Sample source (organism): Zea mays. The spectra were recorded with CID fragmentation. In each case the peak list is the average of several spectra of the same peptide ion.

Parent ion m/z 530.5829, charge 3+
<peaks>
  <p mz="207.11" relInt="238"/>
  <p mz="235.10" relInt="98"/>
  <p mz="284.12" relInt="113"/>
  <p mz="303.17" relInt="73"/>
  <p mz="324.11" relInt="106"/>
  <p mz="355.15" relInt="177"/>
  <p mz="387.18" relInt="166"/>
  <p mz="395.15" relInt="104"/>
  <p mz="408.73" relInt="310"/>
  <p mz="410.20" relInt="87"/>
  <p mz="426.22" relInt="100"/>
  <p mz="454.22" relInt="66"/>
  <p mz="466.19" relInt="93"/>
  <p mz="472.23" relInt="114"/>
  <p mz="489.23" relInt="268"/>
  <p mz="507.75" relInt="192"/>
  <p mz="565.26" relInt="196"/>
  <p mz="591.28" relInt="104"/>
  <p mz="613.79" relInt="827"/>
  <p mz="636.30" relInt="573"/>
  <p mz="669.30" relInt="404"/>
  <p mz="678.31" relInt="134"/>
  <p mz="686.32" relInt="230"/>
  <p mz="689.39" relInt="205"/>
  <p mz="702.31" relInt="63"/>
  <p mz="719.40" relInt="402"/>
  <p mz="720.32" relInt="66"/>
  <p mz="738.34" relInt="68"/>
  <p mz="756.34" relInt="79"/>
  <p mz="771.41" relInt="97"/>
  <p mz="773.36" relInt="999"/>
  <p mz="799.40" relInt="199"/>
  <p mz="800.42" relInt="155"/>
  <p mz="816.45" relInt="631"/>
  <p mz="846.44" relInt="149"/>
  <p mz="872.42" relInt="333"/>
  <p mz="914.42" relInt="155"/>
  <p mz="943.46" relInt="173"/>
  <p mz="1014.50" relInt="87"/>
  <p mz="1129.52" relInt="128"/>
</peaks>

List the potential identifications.
SFEPDAAVHFGEQR - very strong, 99%

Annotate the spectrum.
207.11: a2
235.10: b2
284.12: int PDA
303.17: y2
355.15: int PDAA
387.18: y6^2
454.22: int PDAAV
472.23: y8^2
489.23: y4
507.75: y9^2
565.26: y10^2
591.28: int PDAAVH
613.79: y11^2
636.30: y5
669.30: y12-H2O^2
678.31: y12^2
773.36: y6
872.42: y7
943.46: y8
1014.50: y9
1129.52: y10

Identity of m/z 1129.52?
The ion observed at m/z 1129.52 is y10. It represents the last 10 residues (DAAVHFGEQR), charge 1+.

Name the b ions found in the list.
b2.

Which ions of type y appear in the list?
y2, y4, y5, y6, y7, y8, y9, y10, y11 and y12.